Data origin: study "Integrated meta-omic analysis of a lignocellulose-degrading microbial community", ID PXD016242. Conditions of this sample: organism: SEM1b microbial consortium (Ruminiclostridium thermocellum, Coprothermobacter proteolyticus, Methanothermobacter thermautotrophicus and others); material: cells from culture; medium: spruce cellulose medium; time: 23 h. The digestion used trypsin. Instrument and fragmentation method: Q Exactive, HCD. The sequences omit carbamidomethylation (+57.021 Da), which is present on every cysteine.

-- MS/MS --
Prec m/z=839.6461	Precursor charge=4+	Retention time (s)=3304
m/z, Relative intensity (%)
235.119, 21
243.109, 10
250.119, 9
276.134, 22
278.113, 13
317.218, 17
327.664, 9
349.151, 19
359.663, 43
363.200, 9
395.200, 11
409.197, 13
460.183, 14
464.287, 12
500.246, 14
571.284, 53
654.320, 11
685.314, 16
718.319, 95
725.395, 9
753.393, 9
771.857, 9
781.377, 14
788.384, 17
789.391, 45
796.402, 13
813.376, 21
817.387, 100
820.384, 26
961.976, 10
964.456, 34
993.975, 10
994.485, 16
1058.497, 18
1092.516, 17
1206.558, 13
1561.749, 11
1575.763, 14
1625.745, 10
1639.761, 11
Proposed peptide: DRDIAM[Oxidation]VFQNYALYPHM[Oxidation]TVYDNMAFGLK 55%; DRDIAM[Oxidation]VFQNYALYPHMTVYDNM[Oxidation]AFGLK 35%
These differ only in where the modification sits.
Protein: Carbohydrate ABC transporter ATP-binding protein, CUT1 family (SAMN05660923_02794, A0A1H3E164)
Position in protein: 75-102
Peak annotations for the leading candidate: y3+ at 317.218, y4+ at 464.287, y9+ at 1058.497, y13++ at 771.857, y14+ at 1639.761, y14++ at 820.384, y17++ at 993.975, b4+ at 500.246, b5+ at 571.284, b6+ at 718.319, b6++ at 359.663, b7+ at 817.387, b7++ at 409.197, b8+ at 964.456, b9+ at 1092.516, b10+ at 1206.558, b11++ at 685.314, y14-CH4SO+ at 1575.763, y14-CH4SO++ at 788.384, y17-CH4SO++ at 961.976, b6-CH4SO+ at 654.320, b7-CH4SO+ at 753.393, a7+ at 789.391, int PH at 235.119, int QN at 243.109, int NY-CO at 250.119, int FQ at 276.134, int NY at 278.113, int NYA at 349.151, y17++ 13C at 994.485